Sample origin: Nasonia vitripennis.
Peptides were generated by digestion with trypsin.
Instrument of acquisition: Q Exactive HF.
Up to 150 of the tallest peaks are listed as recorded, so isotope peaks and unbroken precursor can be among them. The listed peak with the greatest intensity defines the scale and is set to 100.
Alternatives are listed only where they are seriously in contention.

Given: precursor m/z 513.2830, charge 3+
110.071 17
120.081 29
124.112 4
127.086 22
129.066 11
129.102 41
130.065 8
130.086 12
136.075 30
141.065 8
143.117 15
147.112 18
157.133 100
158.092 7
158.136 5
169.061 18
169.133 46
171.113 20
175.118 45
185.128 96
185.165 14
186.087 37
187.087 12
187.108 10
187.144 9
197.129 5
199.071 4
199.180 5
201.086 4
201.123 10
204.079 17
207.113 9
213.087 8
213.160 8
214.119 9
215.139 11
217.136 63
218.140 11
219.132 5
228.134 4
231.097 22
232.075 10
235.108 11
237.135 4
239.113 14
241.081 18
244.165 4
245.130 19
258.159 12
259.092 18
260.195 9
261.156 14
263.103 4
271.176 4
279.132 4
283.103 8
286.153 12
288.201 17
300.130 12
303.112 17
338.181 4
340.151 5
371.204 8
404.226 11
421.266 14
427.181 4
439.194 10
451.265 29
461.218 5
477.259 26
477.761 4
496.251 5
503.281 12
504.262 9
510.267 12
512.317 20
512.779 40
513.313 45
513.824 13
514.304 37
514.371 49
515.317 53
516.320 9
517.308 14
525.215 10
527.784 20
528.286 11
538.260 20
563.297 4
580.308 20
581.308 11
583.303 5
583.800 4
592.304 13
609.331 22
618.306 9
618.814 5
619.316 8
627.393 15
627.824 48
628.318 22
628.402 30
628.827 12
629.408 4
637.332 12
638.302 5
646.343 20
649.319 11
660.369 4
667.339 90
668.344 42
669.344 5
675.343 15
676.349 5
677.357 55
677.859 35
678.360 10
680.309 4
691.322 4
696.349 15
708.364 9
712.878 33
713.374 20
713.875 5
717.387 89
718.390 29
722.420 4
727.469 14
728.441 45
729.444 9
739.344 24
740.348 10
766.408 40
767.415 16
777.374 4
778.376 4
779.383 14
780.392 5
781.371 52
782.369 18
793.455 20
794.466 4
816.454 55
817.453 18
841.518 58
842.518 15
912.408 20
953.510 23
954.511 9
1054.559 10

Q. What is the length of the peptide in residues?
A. It has 14 residues.

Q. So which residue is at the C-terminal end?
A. R, that is, arginine.

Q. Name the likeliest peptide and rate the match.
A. LAVAETHVAELTQR, 0.99

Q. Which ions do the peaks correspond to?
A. 175.118 [y1] | 404.226 [y3] | 517.308 [y4] | 646.343 [y5] | 717.387 [y6] | 816.454 [y7] | 953.510 [y8] | 477.259 [y8^2] | 1054.559 [y9] | 527.784 [y9^2] | 592.304 [y10^2] | 627.824 [y11^2] | 677.357 [y12^2] | 712.878 [y13^2] | 185.128 [b2] | 158.092 [y1-NH3] | 286.153 [y2-NH3] | 583.303 [y10-H2O^2] | 609.331 [b12-H2O^2] | 157.133 [a2] | 338.181 [internal-THV] | 439.194 [internal-AETH] | 110.071 [imm H] | 158.136 [a2 iso1] | 477.761 [y8^2 iso1] | 528.286 [y9^2 iso1] | 583.800 [y10-H2O^2 iso1] | 677.859 [y12^2 iso1] | 678.360 [y12^2 iso2] | 713.374 [y13^2 iso1] | 713.875 [y13^2 iso2] | 718.390 [y6 iso1] | 817.453 [y7 iso1] | 954.511 [y8 iso1]

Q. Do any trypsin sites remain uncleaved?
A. None were missed.

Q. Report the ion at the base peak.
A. It is a2 at m/z 157.133: the first 2 residues (LA), charge 1+, minus CO.

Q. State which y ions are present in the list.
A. y1, y3, y4, y5, y6, y7, y8, y9, y10, y11, y12 and y13.

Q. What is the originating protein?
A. Uncharacterized protein (A0A7M7IPD2), residues 2619 to 2632; the same sequence is also encoded elsewhere (other genes: 8).